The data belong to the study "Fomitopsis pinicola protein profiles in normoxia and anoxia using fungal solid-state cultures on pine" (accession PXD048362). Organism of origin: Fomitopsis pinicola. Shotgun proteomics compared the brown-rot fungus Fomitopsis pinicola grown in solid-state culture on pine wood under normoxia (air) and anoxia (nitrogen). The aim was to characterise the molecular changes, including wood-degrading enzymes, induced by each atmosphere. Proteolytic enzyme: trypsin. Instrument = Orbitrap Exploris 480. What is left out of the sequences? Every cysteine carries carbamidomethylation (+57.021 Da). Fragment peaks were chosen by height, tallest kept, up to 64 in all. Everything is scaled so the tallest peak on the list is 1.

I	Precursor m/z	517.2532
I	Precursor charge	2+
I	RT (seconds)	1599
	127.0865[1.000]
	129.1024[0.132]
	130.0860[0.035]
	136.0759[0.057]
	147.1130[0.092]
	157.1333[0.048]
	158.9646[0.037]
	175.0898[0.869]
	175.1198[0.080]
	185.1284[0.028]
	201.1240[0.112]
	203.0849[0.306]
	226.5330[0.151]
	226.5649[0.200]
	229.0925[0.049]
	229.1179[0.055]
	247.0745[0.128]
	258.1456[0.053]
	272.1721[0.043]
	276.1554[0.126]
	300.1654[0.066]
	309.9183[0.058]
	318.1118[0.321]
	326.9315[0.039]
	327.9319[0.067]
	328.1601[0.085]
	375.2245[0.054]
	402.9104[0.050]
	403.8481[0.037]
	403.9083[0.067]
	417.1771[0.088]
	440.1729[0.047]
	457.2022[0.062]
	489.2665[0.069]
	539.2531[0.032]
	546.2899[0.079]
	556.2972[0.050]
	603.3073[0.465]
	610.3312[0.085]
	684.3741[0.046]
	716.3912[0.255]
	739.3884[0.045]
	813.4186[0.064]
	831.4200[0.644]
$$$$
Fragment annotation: {"147.1130": "y(1)", "276.1554": "y(2)", "375.2245": "y(3)", "489.2665": "y(4)", "546.2899": "y(5)", "603.3073": "y(6)", "716.3912": "y(7)", "831.4200": "y(8)", "203.0849": "b(2)", "318.1118": "b(3)", "129.1024": "y(1)-H2O", "130.0860": "y(1)-NH3", "258.1456": "y(2)-H2O", "175.0898": "a(2)", "201.1240": "int(DL-CO)", "229.0925": "int(GGN)", "229.1179": "int(DL)", "247.0745": "int(MD)", "328.1601": "int(GGNV)", "417.1771": "int(MDLG)"}
Candidate: AMDLGGNVEK (prob. 99%)
Chemical formula: C42H72N12O16S
Monoisotopic mass: 1032.4910 Da
Matched intensity: 62%
Protein: NAD-binding protein (FOMPIDRAFT_160588, S8FYR4)
Residues: 195-204